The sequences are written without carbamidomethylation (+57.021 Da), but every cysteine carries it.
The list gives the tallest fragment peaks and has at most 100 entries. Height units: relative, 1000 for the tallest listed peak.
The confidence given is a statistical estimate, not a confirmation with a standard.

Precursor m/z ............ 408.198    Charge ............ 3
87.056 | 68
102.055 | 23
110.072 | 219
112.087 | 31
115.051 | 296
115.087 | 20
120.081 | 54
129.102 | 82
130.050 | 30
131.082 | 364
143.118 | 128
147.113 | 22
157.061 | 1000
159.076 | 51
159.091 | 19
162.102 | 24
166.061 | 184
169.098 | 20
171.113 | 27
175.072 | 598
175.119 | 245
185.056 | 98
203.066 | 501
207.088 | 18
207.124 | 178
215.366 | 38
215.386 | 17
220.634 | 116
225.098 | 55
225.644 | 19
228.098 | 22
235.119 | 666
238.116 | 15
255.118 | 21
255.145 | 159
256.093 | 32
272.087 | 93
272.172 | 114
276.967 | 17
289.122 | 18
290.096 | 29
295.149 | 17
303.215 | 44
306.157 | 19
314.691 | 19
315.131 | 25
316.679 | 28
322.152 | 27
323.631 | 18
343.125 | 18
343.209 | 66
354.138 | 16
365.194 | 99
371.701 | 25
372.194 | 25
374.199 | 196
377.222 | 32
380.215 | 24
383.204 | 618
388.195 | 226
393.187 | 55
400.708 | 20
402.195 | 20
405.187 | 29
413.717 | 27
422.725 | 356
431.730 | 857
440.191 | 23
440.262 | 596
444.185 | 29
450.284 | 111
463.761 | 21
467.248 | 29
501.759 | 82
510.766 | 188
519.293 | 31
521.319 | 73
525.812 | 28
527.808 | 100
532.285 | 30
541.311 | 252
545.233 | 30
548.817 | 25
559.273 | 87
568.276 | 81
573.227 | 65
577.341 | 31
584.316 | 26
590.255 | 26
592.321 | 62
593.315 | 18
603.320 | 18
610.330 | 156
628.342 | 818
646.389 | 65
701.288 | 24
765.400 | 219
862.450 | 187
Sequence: SDSAPHSTPAPR, 0.99
Elemental formula: C50H79N17O19 | Calculated monoisotopic mass: 1221.5738 Da | Intensity explained: 70% | Bonds covered: 11 of 11 | Measured neutral mass: 1221.572 Da | Residues the ladder does not order: none
Assignments: 431.73 = y8++, 628.34 = y6, 235.12 = int. PH, 383.20 = y7++, 175.07 = a2, 440.26 = y4, 203.07 = b2, 131.08 = int. SA-CO, 422.73 = y8-H2O++, 541.31 = y5, 175.12 = y1, 110.07 = immonium H, 765.40 = y7, 374.20 = y7-H2O++, 510.77 = y10++, 862.45 = y8, 207.12 = int. PH-CO, 255.15 = y2-NH3, 610.33 = y6-H2O, 220.63 = y4++, 272.17 = y2, 185.06 = b2-H2O, 272.09 = b3-H2O, 559.27 = y11-H2O++, 501.76 = y10-H2O++, 568.28 = y11++, 343.21 = y3, 393.19 = int. SAPH, 225.10 = int. HS, 159.08 = int. SA, 112.09 = immonium R-NH3, 290.10 = b3, 467.25 = y9++, 322.15 = int. PHS, 402.20 = p-H2O+++, 169.10 = int. AP, 306.16 = int. APH, 289.12 = b6-H2O++, 343.13 = b4-H2O, 207.09 = int. HS-H2O
Likely co-fragmented peptide: GDRDEQAFKR [z=3] - 303.22 = y2, 444.19 = b4, 450.28 = y3, 521.32 = y4, 573.23 = b5, 701.29 = b6

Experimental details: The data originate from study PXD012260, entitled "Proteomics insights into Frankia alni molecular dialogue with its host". The sample material stems from Frankia alni ACN14a. Digestion was done with trypsin. MS/MS acquired on Q Exactive.